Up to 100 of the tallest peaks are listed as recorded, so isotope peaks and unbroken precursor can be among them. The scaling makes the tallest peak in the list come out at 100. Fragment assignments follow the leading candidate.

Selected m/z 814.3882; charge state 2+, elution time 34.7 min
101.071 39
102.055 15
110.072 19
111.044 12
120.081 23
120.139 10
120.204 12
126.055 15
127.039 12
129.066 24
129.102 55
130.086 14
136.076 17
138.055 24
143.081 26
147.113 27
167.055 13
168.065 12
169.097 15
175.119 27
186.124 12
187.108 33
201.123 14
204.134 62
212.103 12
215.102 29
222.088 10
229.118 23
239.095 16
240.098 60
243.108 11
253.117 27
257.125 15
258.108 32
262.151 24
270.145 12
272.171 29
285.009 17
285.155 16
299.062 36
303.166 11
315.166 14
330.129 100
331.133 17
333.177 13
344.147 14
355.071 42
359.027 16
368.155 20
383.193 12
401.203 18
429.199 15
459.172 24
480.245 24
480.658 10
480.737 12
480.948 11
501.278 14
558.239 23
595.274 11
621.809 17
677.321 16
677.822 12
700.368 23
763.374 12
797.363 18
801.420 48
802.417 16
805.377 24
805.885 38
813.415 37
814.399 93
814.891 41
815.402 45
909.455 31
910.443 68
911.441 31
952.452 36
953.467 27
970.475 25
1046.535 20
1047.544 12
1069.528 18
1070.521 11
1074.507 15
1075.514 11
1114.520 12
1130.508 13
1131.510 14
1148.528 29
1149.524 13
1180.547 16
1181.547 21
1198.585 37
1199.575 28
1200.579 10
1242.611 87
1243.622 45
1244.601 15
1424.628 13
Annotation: {"147.113": "y1 +K", "204.134": "y2 +G", "333.177": "y3 +E", "480.245": "y4 +F", "595.274": "y5 +D", "1242.611": "y11", "621.809": "y11^2", "258.108": "b2 +EQ", "1148.528": "b10", "129.102": "y1-H2O", "130.086": "y1-NH3", "186.124": "y2-H2O", "187.108": "y2-NH3", "315.166": "y3-H2O", "677.321": "y12-NH3^2", "240.098": "b2-H2O", "368.155": "b3-H2O", "1131.510": "b10-NH3", "102.055": "a1", "805.377": "precursor-H2O^2", "101.071": "imm(Q)", "120.081": "imm(F)", "677.822": "y12-NH3^2 iso1", "805.885": "precursor-H2O^2 iso1", "1149.524": "b10 iso1", "1243.622": "y11 iso1"}
Likeliest peptide: EQQPAPRPEDFEGK
Match confidence: 0.99
Modified residues: none
Chemical formula: C70H106N20O25
Theoretical neutral mass: 1626.7638 Da
Matched intensity: 31%
Backbone bonds with an ion: 7 of 13
Observed mass: 1626.762 Da
Order not shown by the fragments: E1-Q2, P4-E9

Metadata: Source species: Drosophila melanogaster. Proteins were digested with trypsin. How were the spectra acquired? On Q Exactive, using HCD.